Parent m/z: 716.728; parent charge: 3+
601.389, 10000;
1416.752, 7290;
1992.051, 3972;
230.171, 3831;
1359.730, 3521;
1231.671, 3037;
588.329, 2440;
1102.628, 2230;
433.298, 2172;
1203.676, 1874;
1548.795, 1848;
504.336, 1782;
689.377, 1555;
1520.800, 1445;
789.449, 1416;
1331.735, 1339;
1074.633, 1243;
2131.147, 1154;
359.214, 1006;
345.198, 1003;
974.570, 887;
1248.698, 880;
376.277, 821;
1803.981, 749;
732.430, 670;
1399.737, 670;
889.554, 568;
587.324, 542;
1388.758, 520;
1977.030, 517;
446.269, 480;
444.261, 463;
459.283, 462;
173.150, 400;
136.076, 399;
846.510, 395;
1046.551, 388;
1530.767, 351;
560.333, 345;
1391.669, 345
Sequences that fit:
* [TMT6plex]-DSK[TMT6plex]GAGQEQGMPAGK[TMT6plex], 0.99
Modifications: a TMT 6/10/11-plex tag on the N-terminus, a TMT 6/10/11-plex tag on K3 and a TMT 6/10/11-plex tag on K15
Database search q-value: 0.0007
Order not fixed by the main ion series: S2-G4, A5-G6
Peak labels: 601.389 -> y4, 1416.752 -> b10, 230.171 -> tag ion, 1359.730 -> b9, 1231.671 -> b8, 1102.628 -> b7, 433.298 -> y2, 1203.676 -> a8, 504.336 -> y3, 789.449 -> y6, 1331.735 -> a9, 1074.633 -> a7, 345.198 -> b1, 974.570 -> b6, 376.277 -> y1, 1803.981 -> y14, 732.430 -> y5, 1399.737 -> b10-17, 1388.758 -> a10, 846.510 -> b4, 1046.551 -> y8, 1530.767 -> b11-17

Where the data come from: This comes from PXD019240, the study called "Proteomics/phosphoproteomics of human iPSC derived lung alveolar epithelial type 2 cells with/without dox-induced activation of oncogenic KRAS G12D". Organism(s): Homo sapiens. Conditions of this sample: strain: iPSC line with NKX2-1 GFP and SFTPC tdTomato reporters; material: iPSC-derived alveolar epithelial type 2 cells; genotype: doxycycline-inducible KRAS G12D in AAVS1; extract: whole proteome; tmt mix: doxycycline vs vehicle. Cleavage enzyme: trypsin. Acquisition was done on Q Exactive HF-X. Fragment peaks have been charge-reduced to 1+ wherever their charge could be determined.